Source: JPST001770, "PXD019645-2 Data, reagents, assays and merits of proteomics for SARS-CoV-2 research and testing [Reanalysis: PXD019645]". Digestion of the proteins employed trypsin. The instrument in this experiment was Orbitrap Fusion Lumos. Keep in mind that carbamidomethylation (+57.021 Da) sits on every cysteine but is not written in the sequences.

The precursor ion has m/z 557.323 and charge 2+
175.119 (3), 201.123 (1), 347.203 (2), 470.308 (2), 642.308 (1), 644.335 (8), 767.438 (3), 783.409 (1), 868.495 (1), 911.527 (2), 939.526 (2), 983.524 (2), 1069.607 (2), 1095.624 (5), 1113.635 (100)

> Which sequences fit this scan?
LSLRPAETAR, probability 0.99

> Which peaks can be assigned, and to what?
175.119	y1
201.123	b2
347.203	y3
470.308	b4
644.335	y6
767.438	b7
783.409	y7-NH3
868.495	b8
911.527	a9
939.526	b9
983.524	y9-NH3
1113.635	precursor

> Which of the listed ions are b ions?
b2, b4, b7, b8 and b9.